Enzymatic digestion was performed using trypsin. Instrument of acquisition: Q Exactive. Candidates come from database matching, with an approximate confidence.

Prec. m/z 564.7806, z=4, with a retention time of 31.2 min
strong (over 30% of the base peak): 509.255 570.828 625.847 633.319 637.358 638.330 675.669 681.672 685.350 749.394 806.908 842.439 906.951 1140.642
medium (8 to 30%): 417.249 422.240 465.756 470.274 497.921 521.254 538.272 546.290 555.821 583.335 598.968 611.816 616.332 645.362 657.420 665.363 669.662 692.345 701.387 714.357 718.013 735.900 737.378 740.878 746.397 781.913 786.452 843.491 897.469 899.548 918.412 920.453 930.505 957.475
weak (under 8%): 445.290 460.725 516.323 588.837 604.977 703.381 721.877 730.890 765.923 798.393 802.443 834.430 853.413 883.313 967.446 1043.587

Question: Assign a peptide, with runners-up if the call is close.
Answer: NVETEADKFRVNGYSEIER (0.99)

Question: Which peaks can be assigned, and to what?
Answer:
- y3+, 417.249
- y13+++, 538.272
- y4+, 546.290
- y15+++, 604.977
- y10++, 611.816
- y5+, 633.319
- y17+++, 681.672
- y11++, 685.350
- y12-NH3++, 740.878
- y12++, 749.394
- y13-NH3++, 798.393
- y13++, 806.908
- y14++, 842.439
- y7+, 853.413
- y15++, 906.951
- y16++, 957.475
- y8+, 967.446

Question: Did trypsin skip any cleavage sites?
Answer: 2, namely after K8 and R10.

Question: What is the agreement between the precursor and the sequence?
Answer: The expected m/z is 564.7777, making the error +5.1 ppm.

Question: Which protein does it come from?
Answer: ATP synthase subunit b, chloroplastic (atpF, P56759), residues 87 to 105.